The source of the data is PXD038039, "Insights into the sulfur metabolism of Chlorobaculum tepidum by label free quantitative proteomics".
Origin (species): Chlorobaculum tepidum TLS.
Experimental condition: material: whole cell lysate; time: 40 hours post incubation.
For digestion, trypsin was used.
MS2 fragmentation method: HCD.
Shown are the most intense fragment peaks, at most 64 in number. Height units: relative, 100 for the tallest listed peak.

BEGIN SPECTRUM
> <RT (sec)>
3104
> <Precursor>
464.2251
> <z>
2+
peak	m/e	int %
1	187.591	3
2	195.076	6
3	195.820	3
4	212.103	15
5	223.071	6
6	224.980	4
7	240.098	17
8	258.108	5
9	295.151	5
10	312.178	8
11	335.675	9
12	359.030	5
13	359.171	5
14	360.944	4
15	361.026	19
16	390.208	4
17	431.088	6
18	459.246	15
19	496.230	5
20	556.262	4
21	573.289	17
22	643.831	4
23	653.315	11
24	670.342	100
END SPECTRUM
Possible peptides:
1. EQPNFHR (confidence 0.98)
Mods: none; Elemental formula: C40H58N14O12; Calculated monoisotopic mass: 926.4359 Da; Mass error: -0.2 ppm; Backbone bonds with an ion: 4 of 6; Protein: Light-independent protochlorophyllide reductase subunit N (bchN, Q9F716); Measured neutral mass: 926.436 Da; Residues the ladder does not order: E1-Q2, H6-R7
Annotation: y5 at 670.342 | y4 at 573.289 | b2-H2O at 240.098 | internal PN at 212.103 | y3 at 459.246 | y5-NH3 at 653.315 | y5^2 at 335.675 | y2 at 312.178 | internal PNFH at 496.230 | internal PNF at 359.171 | b2 at 258.108 | y2-NH3 at 295.151 | y4-NH3 at 556.262